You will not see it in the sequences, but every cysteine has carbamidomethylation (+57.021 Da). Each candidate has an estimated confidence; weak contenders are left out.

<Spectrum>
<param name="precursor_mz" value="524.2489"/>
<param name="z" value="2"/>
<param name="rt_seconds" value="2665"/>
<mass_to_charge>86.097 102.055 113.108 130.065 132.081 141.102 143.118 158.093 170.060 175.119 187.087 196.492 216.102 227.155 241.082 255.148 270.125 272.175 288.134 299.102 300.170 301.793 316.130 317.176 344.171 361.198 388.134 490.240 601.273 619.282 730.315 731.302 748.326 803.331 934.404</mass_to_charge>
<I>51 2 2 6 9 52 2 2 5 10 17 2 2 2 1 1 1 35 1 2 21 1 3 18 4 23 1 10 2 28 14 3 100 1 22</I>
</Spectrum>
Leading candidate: LWEEEWR
P(correct): 0.99
Mods: none
Elemental formula: C49H66N12O14
Monoisotopic mass: 1046.4821 Da
Cleavages seen: 6 of 6
Source protein: Cyclin-dependent kinases regulatory subunit (SMACR_04976, A0A8S8ZFT5)
Organism: Sordaria macrospora
Observed mass: 1046.483 Da
Peptide ends: one end was not made by the enzyme
Fragment matches:
y1+	175.119
y2+	361.198
y3+	490.240
y4+	619.282
y5+	748.326
y6+	934.404
b2+	300.170
y1-NH3+	158.093
y2-NH3+	344.171
y4-H2O+	601.273
y5-H2O+	730.315
y5-NH3+	731.302
a2+	272.175
internal WE-CO	288.134
internal WE	316.130
internal EEE	388.134
imm. L/I	86.097
imm. E	102.055

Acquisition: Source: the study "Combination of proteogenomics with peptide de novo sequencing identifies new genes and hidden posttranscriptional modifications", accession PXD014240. The sample under study is from Sordaria macrospora. Conditions of this sample: strain: R19027 (wild type); genotype: wild type; genome: PRJNA391581; material: mycelium; time: 7 days; medium: BMM liquid medium; method: trypsin digestion, pH 8. Digestion was done with trypsin.